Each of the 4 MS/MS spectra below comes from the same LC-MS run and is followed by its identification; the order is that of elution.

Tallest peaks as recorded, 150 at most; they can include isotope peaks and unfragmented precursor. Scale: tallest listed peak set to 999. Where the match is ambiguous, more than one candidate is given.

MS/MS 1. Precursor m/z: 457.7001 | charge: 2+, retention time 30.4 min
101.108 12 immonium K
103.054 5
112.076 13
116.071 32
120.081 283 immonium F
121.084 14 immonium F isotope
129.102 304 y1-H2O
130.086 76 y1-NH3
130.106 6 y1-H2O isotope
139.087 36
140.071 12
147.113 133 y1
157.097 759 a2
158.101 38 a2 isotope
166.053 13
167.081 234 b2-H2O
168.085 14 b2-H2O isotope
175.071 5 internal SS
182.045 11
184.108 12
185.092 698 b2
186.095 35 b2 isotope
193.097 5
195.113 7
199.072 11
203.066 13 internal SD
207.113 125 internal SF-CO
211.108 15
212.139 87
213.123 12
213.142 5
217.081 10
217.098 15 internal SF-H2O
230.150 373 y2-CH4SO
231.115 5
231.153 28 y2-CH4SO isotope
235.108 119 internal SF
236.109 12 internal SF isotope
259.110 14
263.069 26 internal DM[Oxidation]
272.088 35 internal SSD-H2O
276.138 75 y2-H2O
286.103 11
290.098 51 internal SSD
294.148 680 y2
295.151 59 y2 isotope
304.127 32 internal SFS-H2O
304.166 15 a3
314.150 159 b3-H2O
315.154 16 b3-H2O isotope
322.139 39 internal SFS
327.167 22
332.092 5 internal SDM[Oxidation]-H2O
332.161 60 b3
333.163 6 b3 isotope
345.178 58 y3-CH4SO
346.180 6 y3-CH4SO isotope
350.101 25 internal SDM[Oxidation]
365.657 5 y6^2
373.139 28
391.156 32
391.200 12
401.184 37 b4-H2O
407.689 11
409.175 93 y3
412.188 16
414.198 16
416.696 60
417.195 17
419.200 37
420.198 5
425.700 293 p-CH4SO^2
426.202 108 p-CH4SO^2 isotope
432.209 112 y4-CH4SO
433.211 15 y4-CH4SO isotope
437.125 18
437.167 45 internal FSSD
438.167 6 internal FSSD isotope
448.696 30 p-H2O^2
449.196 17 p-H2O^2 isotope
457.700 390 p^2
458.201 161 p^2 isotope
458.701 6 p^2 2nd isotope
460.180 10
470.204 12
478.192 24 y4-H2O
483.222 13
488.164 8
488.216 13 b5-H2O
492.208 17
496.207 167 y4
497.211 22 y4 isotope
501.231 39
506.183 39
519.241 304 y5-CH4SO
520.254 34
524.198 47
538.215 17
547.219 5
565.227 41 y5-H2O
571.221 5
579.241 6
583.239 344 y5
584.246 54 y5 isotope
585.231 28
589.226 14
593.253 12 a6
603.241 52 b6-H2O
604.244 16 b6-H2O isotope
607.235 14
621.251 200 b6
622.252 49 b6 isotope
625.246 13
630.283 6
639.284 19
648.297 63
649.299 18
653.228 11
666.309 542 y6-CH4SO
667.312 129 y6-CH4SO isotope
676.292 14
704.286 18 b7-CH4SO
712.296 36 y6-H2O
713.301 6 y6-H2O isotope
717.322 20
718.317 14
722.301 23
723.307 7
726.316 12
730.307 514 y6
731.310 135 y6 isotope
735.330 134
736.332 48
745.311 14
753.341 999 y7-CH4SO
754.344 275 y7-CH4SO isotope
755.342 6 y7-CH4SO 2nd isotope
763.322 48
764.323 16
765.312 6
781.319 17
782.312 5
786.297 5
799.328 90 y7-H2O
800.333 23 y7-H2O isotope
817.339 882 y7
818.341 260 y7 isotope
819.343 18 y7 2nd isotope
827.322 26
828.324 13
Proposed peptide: PSFSSDM[Oxidation]K
Posterior probability: 0.99
Formula: C38H59N9O15S | Calculated mass: 913.3851 Da | Mass error: +0.6 ppm | Source protein: Liver carboxylesterase 1 (CES1, P23141) | Neutral mass: 913.386 Da

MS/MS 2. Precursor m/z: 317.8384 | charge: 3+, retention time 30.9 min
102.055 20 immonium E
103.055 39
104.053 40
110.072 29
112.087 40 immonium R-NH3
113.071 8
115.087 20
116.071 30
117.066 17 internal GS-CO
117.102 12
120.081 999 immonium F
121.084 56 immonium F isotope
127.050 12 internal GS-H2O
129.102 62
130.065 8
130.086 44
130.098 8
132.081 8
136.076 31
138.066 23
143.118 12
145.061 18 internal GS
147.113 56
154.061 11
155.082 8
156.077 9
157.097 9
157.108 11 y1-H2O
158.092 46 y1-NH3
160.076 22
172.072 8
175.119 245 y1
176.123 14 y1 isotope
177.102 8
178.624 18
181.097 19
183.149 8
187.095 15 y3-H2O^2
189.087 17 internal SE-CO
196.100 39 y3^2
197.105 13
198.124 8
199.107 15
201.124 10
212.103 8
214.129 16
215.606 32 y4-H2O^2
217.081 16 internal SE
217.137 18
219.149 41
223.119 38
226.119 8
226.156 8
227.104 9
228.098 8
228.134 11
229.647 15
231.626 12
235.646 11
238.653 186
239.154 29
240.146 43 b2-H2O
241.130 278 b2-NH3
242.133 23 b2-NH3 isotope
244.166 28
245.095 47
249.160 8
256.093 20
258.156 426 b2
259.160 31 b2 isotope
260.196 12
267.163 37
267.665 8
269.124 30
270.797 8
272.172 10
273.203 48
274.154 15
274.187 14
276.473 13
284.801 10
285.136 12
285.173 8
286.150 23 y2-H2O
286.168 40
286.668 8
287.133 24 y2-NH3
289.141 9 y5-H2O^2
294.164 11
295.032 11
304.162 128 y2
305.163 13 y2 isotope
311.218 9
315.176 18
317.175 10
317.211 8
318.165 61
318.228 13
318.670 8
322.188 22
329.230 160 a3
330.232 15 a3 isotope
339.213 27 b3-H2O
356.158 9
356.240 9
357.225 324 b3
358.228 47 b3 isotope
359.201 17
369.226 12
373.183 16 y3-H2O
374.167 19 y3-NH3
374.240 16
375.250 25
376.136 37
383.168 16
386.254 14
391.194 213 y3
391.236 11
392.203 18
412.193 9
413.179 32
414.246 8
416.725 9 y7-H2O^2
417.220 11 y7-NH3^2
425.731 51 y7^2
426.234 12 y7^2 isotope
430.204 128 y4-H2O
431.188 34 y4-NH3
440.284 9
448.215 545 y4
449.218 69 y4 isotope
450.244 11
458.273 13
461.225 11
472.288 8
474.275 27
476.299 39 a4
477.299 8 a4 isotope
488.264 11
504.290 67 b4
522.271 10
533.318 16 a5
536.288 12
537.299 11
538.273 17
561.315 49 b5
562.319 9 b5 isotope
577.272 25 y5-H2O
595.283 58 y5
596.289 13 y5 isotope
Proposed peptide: TRVFGSER
Posterior probability: 0.99
Formula: C40H66N14O13 | Calculated mass: 950.4934 Da | Mass error: -0.0 ppm | Source protein: Aldehyde oxidase (AOX1, Q06278) | Neutral mass: 950.493 Da

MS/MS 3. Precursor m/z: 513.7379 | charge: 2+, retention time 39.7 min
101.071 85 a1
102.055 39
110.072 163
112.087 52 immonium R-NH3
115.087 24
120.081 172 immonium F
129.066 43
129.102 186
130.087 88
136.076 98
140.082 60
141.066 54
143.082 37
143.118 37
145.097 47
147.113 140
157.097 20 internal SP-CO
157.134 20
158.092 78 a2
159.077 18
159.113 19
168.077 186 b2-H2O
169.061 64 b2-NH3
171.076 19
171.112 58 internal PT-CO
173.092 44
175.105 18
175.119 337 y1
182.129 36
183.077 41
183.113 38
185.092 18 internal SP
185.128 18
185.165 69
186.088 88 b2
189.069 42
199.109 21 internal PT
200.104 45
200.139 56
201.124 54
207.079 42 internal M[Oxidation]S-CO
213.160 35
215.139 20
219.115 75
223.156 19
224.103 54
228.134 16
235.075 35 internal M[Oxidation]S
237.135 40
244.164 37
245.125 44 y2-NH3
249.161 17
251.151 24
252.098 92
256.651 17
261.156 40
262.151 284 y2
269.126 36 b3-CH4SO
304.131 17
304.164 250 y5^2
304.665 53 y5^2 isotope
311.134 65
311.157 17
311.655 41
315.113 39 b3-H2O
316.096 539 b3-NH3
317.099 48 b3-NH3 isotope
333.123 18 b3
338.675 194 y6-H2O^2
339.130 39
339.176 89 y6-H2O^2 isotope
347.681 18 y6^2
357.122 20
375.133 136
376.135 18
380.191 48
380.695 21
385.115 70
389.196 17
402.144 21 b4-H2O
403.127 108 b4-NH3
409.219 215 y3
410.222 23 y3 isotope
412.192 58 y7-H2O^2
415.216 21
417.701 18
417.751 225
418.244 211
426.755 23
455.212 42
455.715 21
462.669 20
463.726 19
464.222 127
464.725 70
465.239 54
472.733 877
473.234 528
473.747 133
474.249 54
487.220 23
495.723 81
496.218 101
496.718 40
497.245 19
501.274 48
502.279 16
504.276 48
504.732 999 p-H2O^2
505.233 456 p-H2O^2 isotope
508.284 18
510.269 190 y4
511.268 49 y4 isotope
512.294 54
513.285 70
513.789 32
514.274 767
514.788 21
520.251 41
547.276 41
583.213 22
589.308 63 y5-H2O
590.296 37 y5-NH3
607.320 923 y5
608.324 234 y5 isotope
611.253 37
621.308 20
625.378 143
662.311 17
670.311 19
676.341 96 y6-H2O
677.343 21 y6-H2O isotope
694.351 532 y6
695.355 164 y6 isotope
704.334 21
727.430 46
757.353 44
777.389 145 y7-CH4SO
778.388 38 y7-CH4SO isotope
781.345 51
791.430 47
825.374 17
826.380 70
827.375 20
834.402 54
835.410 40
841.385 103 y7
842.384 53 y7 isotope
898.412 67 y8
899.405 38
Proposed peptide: QGM[Oxidation]SPTFSR
Posterior probability: 0.99
Formula: C42H67N13O15S | Calculated mass: 1025.4600 Da | Mass error: +1.2 ppm | Source protein: Actin-binding LIM protein 3 (ABLIM3, O94929) | Neutral mass: 1025.461 Da

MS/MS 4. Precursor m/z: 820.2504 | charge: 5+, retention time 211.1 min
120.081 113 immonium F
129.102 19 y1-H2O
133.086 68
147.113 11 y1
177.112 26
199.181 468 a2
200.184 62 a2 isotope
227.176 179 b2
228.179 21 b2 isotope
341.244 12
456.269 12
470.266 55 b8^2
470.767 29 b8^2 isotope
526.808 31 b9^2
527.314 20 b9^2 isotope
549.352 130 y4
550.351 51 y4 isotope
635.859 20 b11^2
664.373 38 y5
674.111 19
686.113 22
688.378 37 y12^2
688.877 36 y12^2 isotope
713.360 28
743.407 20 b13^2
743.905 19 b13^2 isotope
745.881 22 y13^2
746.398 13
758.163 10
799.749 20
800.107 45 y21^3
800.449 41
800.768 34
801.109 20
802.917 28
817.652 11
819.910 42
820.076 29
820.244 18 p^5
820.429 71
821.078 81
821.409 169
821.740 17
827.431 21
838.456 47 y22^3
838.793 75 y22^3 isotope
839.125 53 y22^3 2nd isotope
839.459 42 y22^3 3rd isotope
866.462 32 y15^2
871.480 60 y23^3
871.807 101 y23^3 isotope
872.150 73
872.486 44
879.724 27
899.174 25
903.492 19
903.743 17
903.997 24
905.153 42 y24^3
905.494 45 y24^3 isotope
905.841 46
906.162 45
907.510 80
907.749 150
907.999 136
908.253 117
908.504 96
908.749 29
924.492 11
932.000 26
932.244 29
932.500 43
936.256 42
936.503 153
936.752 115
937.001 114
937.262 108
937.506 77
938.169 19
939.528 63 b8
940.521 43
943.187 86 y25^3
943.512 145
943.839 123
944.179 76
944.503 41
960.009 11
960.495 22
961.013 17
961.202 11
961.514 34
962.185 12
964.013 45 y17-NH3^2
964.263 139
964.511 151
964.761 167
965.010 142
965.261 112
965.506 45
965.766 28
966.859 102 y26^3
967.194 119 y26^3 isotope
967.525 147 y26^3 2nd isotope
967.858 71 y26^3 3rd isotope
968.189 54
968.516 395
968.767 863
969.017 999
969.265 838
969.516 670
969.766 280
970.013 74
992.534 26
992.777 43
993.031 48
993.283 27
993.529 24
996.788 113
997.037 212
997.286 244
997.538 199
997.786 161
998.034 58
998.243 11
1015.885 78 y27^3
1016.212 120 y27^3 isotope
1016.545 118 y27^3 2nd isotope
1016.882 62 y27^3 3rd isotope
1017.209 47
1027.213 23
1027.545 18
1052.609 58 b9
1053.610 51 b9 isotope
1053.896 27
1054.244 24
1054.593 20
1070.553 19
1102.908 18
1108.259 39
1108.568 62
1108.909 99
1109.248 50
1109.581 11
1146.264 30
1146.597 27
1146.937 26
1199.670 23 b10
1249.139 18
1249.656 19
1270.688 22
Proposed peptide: IIEDLRAQIFANTVDNARIVLQIDNARLAADDFRVK
Posterior probability: 0.90
Formula: C180H298N54O55 | Calculated mass: 4096.2182 Da | Mass error: -0.6 ppm | Source protein: Keratin, type I cytoskeletal 18 (KRT18, P05783) | Neutral mass: 4096.216 Da

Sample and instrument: Taxonomy: Homo sapiens. Recorded for this sample: method: Q Exactive, LC-MS/MS. Peptides were generated by digestion with trypsin. The spectra were recorded with HCD fragmentation.